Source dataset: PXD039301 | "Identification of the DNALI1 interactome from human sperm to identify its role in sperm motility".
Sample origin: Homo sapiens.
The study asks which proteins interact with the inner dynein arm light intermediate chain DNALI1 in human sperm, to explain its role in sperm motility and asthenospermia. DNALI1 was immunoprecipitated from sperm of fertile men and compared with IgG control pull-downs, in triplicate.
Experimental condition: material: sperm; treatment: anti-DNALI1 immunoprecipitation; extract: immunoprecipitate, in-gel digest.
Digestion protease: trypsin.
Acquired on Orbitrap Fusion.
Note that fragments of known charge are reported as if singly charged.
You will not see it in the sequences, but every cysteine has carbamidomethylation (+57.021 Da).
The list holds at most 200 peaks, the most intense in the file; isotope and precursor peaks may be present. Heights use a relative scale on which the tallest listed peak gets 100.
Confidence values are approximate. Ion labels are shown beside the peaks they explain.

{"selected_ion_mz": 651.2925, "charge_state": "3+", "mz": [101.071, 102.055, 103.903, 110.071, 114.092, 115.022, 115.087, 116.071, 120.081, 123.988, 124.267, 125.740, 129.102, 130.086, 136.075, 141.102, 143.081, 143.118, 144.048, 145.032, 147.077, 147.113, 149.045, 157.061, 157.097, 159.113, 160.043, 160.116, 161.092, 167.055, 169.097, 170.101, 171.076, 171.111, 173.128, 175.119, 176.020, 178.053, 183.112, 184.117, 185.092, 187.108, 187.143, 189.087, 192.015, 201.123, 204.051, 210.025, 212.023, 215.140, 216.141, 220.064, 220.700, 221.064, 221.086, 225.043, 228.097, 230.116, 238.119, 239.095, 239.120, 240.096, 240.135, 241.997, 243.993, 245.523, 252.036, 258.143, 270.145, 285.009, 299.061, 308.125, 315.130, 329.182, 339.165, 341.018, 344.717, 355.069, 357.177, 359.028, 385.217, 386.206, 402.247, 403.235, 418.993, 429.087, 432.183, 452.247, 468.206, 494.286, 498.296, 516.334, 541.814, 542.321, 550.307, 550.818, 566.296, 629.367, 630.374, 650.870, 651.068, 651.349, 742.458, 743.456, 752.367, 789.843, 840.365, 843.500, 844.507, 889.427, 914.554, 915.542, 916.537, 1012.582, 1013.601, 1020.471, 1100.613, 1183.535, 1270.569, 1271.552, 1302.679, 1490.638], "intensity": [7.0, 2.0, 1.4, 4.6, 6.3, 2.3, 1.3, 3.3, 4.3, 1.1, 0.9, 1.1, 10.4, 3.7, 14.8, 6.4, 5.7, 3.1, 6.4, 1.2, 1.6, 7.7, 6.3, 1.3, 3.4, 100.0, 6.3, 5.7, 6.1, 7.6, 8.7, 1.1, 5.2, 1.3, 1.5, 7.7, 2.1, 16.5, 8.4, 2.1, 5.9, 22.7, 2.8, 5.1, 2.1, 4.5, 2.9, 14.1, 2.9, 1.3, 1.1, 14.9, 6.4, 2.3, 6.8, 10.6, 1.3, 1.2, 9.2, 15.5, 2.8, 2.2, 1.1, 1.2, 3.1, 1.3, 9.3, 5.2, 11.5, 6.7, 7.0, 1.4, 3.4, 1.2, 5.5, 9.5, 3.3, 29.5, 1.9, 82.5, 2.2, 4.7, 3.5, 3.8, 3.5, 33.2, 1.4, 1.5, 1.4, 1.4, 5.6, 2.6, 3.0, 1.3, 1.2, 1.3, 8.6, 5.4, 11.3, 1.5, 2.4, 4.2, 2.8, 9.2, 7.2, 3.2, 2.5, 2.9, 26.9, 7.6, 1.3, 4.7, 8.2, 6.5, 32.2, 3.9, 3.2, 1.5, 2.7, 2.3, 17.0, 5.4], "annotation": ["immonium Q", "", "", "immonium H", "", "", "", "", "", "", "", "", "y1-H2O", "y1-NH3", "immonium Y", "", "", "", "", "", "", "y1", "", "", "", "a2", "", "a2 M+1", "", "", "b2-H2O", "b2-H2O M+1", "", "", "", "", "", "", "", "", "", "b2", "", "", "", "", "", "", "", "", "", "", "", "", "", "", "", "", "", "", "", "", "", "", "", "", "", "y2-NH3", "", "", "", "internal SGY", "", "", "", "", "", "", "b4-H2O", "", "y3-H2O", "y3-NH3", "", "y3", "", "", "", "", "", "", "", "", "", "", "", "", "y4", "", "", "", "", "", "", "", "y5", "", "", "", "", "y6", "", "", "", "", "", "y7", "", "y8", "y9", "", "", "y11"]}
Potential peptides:
  SVSTSGYSYMHWYQQK 99%
Modified residues: none | Chemical formula: C88H122N22O27S | Calculated mass: 1950.8570 Da | Precursor error: -0.7 ppm | Share of listed intensity explained: 28% | Bond coverage: 10 of 15 | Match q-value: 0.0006 | Order taken from the database: S1-V2, S3-S5, G6-Y7